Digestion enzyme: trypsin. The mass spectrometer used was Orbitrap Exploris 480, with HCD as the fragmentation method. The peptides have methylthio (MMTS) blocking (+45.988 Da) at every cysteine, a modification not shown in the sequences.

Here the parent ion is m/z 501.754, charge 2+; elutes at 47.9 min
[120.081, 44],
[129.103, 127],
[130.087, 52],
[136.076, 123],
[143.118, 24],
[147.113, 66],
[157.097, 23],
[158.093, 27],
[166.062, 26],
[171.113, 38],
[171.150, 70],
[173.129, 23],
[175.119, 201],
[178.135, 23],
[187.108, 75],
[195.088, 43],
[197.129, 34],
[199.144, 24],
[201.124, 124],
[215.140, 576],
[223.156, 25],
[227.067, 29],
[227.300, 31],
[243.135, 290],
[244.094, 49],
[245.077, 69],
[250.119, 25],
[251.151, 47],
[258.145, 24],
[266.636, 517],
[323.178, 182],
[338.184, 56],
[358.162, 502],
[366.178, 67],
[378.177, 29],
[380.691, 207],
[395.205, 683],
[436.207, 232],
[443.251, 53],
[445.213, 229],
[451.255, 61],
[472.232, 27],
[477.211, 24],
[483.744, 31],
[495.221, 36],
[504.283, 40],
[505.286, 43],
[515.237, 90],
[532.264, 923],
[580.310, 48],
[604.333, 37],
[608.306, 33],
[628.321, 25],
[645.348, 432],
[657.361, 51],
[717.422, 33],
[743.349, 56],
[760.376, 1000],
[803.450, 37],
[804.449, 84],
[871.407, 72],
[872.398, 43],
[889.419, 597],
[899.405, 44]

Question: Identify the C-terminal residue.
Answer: R, that is, arginine.

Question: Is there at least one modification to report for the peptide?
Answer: No reportable modification.

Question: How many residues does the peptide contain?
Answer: 8 residues in total.

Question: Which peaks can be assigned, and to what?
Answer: y1 +R 175.119 | y2 +Y 338.184 | y3 +G 395.205 | y4 +H 532.264 | y4^2+ 266.636 | y5 +I 645.348 | y5^2+ 323.178 | y6 +D 760.376 | y6^2+ 380.691 | y7 +E 889.419 | y7^2+ 445.213 | b2 +LE 243.135 | b3 +D 358.162 | b5 +IH 608.306 | y1-NH3 158.093 | y3-NH3 378.177 | y4-NH3 515.237 | y5-NH3 628.321 | y6-NH3 743.349 | y7-H2O 871.407 | y7-NH3 872.398 | y7-H2O^2+ 436.207 | a2 215.140 | a5 580.310 | int. HG 195.088 | int. IH-CO 223.156 | int. ED-H2O 227.067 | int. ED 245.077 | int. IH 251.151 | int. DIH 366.178 | int. EDIH 495.221 | Imm-Y 136.076

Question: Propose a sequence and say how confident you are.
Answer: LEDIHGYR
Probability correct: 99%
Could also be: -